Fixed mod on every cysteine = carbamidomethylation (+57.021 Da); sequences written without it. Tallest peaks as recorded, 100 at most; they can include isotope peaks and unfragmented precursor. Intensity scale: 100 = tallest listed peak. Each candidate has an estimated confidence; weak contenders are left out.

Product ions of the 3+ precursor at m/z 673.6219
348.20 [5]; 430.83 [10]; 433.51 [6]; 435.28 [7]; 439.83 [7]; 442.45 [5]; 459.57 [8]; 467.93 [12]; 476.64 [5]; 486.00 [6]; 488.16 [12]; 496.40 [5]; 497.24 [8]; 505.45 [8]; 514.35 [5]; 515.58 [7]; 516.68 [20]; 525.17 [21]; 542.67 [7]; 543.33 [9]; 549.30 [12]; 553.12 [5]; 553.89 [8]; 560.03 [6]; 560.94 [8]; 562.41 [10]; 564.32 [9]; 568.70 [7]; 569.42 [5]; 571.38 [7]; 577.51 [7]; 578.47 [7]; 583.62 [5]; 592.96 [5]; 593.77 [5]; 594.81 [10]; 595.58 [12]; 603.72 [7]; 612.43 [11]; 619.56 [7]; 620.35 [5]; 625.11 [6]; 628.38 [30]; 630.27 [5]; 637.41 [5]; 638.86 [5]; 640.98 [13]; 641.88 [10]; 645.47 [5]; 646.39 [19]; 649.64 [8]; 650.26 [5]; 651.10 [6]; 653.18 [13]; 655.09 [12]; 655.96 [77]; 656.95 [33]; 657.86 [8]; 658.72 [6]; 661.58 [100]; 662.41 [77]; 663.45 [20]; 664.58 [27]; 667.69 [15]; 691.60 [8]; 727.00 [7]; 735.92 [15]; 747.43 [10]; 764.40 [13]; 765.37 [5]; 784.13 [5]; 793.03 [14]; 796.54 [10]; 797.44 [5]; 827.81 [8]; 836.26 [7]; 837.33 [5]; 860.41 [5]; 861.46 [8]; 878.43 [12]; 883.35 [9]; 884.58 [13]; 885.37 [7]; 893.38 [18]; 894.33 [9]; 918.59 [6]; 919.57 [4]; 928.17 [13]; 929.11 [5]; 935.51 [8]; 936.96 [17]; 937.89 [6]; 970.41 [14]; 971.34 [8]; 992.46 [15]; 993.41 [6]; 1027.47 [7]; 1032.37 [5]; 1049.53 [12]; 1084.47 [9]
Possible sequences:
1. KM(+15.99)SGGSTMSSGGGNTNNSNSK - 0.75
2. KMSGGSTM(+15.99)SSGGGNTNNSNSK - 0.25
The site of the modification is ambiguous.
Annotation for the first candidate:
* 348.20 = y3
* 435.28 = y4
* 549.30 = y5
* 764.40 = y7
* 878.43 = y8
* 935.51 = y9
* 992.46 = y10
* 1049.53 = y11
* 612.43 = y13++
* 564.32 = b6
* 883.35 = b9
* 970.41 = b10
* 1027.47 = b11
* 1084.47 = b12
* 628.38 = b14++
* 735.92 = b16++
* 793.03 = b17++
* 893.38 = b19++
* 860.41 = y8-H2O
* 562.41 = b13-H2O++
* 884.58 = b19-H2O++
* 936.96 = b20++ or y20-H2O++
* 667.69 = precursor-H2O+++
* 765.37 = y7 iso1
* 971.34 = b10 iso1
* 993.41 = y10 iso1

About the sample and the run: Conditions of this sample: run type: standard; material: synthetic tryptic peptide pool. The spectra come from Orbitrap Fusion ETD, and fragmentation was by CID. Fragment masses are of low resolution, good to about 0.5 m/z. No biological sample was used; the peptides were synthesised.